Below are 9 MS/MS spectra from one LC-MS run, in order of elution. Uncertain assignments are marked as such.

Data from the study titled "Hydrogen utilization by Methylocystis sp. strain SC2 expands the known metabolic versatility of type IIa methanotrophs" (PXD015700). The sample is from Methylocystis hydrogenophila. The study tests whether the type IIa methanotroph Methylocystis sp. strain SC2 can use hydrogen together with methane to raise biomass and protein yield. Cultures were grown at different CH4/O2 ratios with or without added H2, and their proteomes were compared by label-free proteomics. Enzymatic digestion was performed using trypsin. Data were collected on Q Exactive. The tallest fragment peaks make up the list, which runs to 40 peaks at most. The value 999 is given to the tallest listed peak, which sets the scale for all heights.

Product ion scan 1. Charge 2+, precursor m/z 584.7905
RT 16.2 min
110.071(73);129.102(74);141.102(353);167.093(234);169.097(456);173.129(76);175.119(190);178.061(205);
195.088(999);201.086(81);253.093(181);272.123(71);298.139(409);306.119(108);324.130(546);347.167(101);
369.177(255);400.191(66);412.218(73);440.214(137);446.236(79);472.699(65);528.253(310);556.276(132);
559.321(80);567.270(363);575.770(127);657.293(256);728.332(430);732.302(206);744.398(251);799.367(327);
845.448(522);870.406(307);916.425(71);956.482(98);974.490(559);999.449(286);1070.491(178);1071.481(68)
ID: GHETGQIVGDR (confidence 99%)
Matched intensity: 43%; Stretches of unproven order: G5-Q6, G9-D10
Explained peaks: 175.12 is y1, 347.17 is y3, 446.24 is y4, 559.32 is y5, 744.40 is y7, 845.45 is y8, 974.49 is y9, 556.28 is y10++, 195.09 is b2, 324.13 is b3, 956.48 is y9-H2O, 306.12 is b3-H2O, 167.09 is a2, 272.12 is internal VGD, 110.07 is immonium H

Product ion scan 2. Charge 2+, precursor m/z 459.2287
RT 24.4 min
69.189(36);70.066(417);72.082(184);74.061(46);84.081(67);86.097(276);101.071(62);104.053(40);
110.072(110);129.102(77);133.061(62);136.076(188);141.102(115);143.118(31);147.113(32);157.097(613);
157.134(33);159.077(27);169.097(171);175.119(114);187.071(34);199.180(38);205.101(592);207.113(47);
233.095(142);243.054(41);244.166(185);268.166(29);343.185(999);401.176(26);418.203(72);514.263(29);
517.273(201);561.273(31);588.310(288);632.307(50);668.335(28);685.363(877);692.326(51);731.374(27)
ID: TMPAVNER (confidence 99%)
Matched intensity: 67%; Stretches of unproven order: T1-M2, N6-E7
Explained peaks: 175.12 is y1, 418.20 is y3, 517.27 is y4, 588.31 is y5, 685.36 is y6, 343.19 is y6++, 233.10 is b2, 401.18 is y3-NH3, 668.34 is y6-NH3, 74.06 is a1, 205.10 is a2, 141.10 is internal PA-CO, 169.10 is internal PA, 268.17 is internal PAV, 70.07 is immonium P, 72.08 is immonium V, 104.05 is immonium M

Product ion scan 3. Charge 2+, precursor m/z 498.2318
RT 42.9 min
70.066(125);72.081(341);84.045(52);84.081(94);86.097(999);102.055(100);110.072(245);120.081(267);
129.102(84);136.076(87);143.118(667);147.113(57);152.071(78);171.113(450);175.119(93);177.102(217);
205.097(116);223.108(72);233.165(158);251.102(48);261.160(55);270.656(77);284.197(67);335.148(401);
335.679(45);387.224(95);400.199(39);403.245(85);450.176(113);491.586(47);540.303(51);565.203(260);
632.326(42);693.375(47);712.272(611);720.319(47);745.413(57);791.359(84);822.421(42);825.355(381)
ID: AVIFDDC[Carbamidomethyl]R (confidence 99%)
Matched intensity: 70%; Stretches of unproven order: A1-V2
Explained peaks: 175.12 is y1, 335.15 is y2, 450.18 is y3, 565.20 is y4, 712.27 is y5, 825.36 is y6, 171.11 is b2, 284.20 is b3, 143.12 is a2, 233.17 is internal IF-CO, 261.16 is internal IF, 72.08 is immonium V, 86.10 is immonium L/I, 120.08 is immonium F

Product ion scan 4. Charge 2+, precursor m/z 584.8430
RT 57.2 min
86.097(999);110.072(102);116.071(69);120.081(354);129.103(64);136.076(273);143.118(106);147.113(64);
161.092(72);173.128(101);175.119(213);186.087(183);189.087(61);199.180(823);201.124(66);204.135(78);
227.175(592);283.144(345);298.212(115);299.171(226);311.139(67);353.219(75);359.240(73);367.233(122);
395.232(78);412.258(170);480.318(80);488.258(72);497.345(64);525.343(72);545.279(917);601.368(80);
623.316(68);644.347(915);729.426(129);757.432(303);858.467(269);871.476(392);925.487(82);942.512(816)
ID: LLANLVGNAQR (confidence 99%)
Matched intensity: 72%; Stretches of unproven order: N8-Q10
Explained peaks: 175.12 is y1, 488.26 is y4, 545.28 is y5, 644.35 is y6, 757.43 is y7, 871.48 is y8, 942.51 is y9, 227.18 is b2, 298.21 is b3, 412.26 is b4, 525.34 is b5, 925.49 is y9-NH3, 395.23 is b4-NH3, 199.18 is a2, 497.35 is a5, 186.09 is internal AN, 299.17 is internal LAN, 86.10 is immonium L/I

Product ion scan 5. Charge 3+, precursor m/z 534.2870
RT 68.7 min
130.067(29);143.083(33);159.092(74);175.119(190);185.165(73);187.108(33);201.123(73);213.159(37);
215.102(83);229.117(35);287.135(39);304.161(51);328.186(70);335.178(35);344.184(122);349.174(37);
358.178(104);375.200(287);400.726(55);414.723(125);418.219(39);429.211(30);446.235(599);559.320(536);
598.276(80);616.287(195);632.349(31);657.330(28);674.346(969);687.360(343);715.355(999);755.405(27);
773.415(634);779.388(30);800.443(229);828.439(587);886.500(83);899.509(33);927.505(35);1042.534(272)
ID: SMRPGSVIVDLAAER (confidence 80%); else AM[Oxidation]RPGSVIVDLAAER (confidence 15%)
Explained peaks, taking the likeliest candidate: 175.12 is y1, 304.16 is y2, 375.20 is y3, 446.24 is y4, 559.32 is y5, 674.35 is y6, 773.42 is y7, 886.50 is y8, 616.29 is b6, 715.36 is b7, 358.18 is b7++, 828.44 is b8, 414.72 is b8++, 927.51 is b9, 1042.53 is b10, 287.14 is y2-NH3, 429.21 is y4-NH3, 755.41 is y7-H2O, 598.28 is b6-H2O, 349.17 is b7-H2O++, 687.36 is a7, 800.44 is a8, 899.51 is a9, 143.08 is internal AA, 185.17 is internal VI-CO, 187.11 is internal SV, 201.12 is internal DL-CO, 213.16 is internal VI, 215.10 is internal VD, 229.12 is internal DL, 328.19 is internal IVD

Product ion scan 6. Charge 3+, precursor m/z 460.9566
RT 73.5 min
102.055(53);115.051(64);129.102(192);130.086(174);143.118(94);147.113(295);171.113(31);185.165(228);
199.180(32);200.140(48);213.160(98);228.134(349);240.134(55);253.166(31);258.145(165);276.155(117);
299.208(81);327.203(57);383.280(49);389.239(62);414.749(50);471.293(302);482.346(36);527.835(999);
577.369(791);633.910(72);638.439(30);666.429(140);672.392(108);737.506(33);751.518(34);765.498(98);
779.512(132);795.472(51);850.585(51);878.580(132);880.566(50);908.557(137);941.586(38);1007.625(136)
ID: GGLVLLRPSVLEK (confidence 99%)
Matched intensity: 80%; Stretches of unproven order: P8-V10
Explained peaks: 147.11 is y1, 276.16 is y2, 389.24 is y3, 672.39 is y6, 414.75 is y7++, 941.59 is y8, 471.29 is y8++, 527.84 is y9++, 577.37 is y10++, 633.91 is y11++, 115.05 is b2, 228.13 is b3, 327.20 is b4, 129.10 is y1-H2O, 130.09 is y1-NH3, 258.15 is y2-H2O, 200.14 is a3, 299.21 is a4, 143.12 is internal GL-CO, 171.11 is internal GL, 185.17 is internal LV-CO, 213.16 is internal LV, 383.28 is internal LLR, 482.35 is internal VLLR, 102.06 is immonium E

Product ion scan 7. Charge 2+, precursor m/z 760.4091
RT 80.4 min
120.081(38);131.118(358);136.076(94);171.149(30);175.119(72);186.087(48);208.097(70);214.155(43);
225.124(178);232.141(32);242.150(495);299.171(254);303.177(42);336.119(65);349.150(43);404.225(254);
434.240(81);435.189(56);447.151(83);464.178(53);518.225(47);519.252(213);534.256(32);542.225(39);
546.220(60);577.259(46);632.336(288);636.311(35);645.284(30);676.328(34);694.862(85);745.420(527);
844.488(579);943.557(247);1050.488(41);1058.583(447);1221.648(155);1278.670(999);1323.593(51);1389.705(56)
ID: LQGYDVVLLDTAGR (confidence 99%)
Matched intensity: 84%; Stretches of unproven order: L1-Q2
Explained peaks: 175.12 is y1, 232.14 is y2, 303.18 is y3, 404.23 is y4, 519.25 is y5, 632.34 is y6, 745.42 is y7, 844.49 is y8, 943.56 is y9, 1058.58 is y10, 1221.65 is y11, 1278.67 is y12, 242.15 is b2, 299.17 is b3, 577.26 is b5, 676.33 is b6, 1389.71 is y13-NH3, 694.86 is y13-H2O++, 225.12 is b2-NH3, 214.16 is a2, 186.09 is internal QG, 336.12 is internal GYD, 349.15 is internal QGY, 435.19 is internal GYDV, 464.18 is internal QGYD, 136.08 is immonium Y

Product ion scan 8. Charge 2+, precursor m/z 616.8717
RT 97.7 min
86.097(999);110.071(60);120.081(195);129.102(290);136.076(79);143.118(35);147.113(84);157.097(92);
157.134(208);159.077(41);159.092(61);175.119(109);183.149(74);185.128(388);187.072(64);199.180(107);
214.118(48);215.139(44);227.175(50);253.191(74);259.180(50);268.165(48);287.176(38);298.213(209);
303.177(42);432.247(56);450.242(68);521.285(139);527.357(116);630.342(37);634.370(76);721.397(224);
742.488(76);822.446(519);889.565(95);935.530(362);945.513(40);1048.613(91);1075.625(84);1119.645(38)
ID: LAILTSLAFGAR (confidence 99%)
Matched intensity: 70%; Stretches of unproven order: G10-A11
Explained peaks: 175.12 is y1, 303.18 is y3, 450.24 is y4, 521.29 is y5, 634.37 is y6, 721.40 is y7, 822.45 is y8, 935.53 is y9, 1048.61 is y10, 1119.65 is y11, 185.13 is b2, 298.21 is b3, 157.13 is a2, 199.18 is internal IL-CO, 215.14 is internal LT, 227.18 is internal IL, 86.10 is immonium L/I, 120.08 is immonium F

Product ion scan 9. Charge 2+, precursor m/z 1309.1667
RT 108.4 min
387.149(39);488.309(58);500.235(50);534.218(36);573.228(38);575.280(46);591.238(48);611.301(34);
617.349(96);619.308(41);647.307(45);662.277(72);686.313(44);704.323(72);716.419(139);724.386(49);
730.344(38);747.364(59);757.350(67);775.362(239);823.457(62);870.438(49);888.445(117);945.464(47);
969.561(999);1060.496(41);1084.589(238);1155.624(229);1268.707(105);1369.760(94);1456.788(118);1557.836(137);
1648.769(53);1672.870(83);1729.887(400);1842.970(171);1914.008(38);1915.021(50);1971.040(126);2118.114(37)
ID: IAEGEFGALGDTSTLADPGVVEELVK (confidence 99%)
Matched intensity: 91%; Stretches of unproven order: I1-E5, P18-V20, E23-K26
Explained peaks: 488.31 is y4, 617.35 is y5, 716.42 is y6, 969.56 is y9, 1084.59 is y10, 1155.62 is y11, 1268.71 is y12, 1369.76 is y13, 1456.79 is y14, 1557.84 is y15, 1672.87 is y16, 1729.89 is y17, 1842.97 is y18, 1914.01 is y19, 1971.04 is y20, 500.24 is b5, 647.31 is b6, 704.32 is b7, 775.36 is b8, 888.45 is b9, 945.46 is b10, 1060.50 is b11, 1648.77 is b17, 686.31 is b7-H2O, 757.35 is b8-H2O, 870.44 is b9-H2O, 619.31 is a6, 747.36 is a8, 387.15 is internal AEGE, 611.30 is internal PGVVEE, 1915.02 is y19 isotope